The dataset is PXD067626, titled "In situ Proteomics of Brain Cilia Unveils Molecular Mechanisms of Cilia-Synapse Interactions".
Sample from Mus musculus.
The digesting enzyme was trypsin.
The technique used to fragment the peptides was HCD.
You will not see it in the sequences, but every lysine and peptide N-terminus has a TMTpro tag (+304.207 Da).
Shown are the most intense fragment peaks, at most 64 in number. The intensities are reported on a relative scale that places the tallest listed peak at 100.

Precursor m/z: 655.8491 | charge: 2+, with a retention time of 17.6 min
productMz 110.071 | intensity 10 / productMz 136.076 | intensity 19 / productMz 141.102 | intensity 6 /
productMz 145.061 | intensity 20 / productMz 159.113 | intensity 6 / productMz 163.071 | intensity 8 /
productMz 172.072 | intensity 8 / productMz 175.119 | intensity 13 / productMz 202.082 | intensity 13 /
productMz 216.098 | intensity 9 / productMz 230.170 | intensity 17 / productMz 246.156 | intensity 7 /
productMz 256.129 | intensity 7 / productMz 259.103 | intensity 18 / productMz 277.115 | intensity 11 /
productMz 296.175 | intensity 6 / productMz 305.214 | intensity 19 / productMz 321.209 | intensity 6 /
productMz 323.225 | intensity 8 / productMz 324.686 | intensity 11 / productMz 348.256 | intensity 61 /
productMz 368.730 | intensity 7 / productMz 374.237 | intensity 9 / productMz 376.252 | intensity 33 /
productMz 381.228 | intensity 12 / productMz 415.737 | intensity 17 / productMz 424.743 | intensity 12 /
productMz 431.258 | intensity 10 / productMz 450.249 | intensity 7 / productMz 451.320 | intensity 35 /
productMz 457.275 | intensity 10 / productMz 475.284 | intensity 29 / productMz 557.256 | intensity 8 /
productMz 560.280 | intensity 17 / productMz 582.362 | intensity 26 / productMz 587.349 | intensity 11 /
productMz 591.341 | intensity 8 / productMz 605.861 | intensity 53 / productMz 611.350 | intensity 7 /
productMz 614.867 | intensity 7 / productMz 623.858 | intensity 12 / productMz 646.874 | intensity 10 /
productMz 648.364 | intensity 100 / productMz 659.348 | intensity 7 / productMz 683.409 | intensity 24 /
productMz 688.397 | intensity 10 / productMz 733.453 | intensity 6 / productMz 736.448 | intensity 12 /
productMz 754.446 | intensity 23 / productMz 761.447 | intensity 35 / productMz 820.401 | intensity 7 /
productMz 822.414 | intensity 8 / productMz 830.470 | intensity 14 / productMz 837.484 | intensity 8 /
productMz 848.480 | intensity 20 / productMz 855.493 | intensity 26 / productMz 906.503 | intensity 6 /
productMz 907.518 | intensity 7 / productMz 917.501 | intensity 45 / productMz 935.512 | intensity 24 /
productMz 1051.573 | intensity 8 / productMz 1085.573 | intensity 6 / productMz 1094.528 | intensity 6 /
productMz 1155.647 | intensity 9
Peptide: ATGGGLSSVGGGS (very high, 99%)
Modifications: only the fixed ones | Chemical formula: C47[13C]7H92N14[15N]2O21 | Theoretical neutral mass: 1309.6798 Da | Cleavages seen: 8 of 12 | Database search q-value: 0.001 | Neutral mass: 1309.684 Da | Cleavage: one end was not made by the enzyme
Identified fragments:
productMz 110.071 | intensity 10 | label ? / productMz 136.076 | intensity 19 | label ? / productMz 141.102 | intensity 6 | label ? /
productMz 145.061 | intensity 20 | label y2-18 / productMz 159.113 | intensity 6 | label ? / productMz 163.071 | intensity 8 | label y2 /
productMz 172.072 | intensity 8 | label internal GGG / productMz 175.119 | intensity 13 | label ? / productMz 202.082 | intensity 13 | label y3-18 /
productMz 216.098 | intensity 9 | label internal TGG / productMz 230.170 | intensity 17 | label ? / productMz 246.156 | intensity 7 | label ? /
productMz 256.129 | intensity 7 | label ? / productMz 259.103 | intensity 18 | label y4-18 / productMz 277.115 | intensity 11 | label y4 /
productMz 296.175 | intensity 6 | label ? / productMz 305.214 | intensity 19 | label whole tag / productMz 321.209 | intensity 6 | label ? /
productMz 323.225 | intensity 8 | label ? / productMz 324.686 | intensity 11 | label ? / productMz 348.256 | intensity 61 | label a1 /
productMz 368.730 | intensity 7 | label ? / productMz 374.237 | intensity 9 | label ? / productMz 376.252 | intensity 33 | label b1 /
productMz 381.228 | intensity 12 | label ? / productMz 415.737 | intensity 17 | label ? / productMz 424.743 | intensity 12 | label ? /
productMz 431.258 | intensity 10 | label ? / productMz 450.249 | intensity 7 | label ? / productMz 451.320 | intensity 35 | label ? /
productMz 457.275 | intensity 10 | label ? / productMz 475.284 | intensity 29 | label ? / productMz 557.256 | intensity 8 | label ? /
productMz 560.280 | intensity 17 | label ? / productMz 582.362 | intensity 26 | label ? / productMz 587.349 | intensity 11 | label ? /
productMz 591.341 | intensity 8 | label b4 / productMz 605.861 | intensity 53 | label ? / productMz 611.350 | intensity 7 | label ? /
productMz 614.867 | intensity 7 | label ? / productMz 623.858 | intensity 12 | label ? / productMz 646.874 | intensity 10 | label ? /
productMz 648.364 | intensity 100 | label b5 / productMz 659.348 | intensity 7 | label ? / productMz 683.409 | intensity 24 | label ? /
productMz 688.397 | intensity 10 | label ? / productMz 733.453 | intensity 6 | label a6 / productMz 736.448 | intensity 12 | label ? /
productMz 754.446 | intensity 23 | label ? / productMz 761.447 | intensity 35 | label b6 / productMz 820.401 | intensity 7 | label ? /
productMz 822.414 | intensity 8 | label ? / productMz 830.470 | intensity 14 | label b7-18 / productMz 837.484 | intensity 8 | label ? /
productMz 848.480 | intensity 20 | label b7 / productMz 855.493 | intensity 26 | label ? / productMz 906.503 | intensity 6 | label ? /
productMz 907.518 | intensity 7 | label a8 / productMz 917.501 | intensity 45 | label b8-18 / productMz 935.512 | intensity 24 | label b8 /
productMz 1051.573 | intensity 8 | label ? / productMz 1085.573 | intensity 6 | label ? / productMz 1094.528 | intensity 6 | label ? /
productMz 1155.647 | intensity 9 | label ?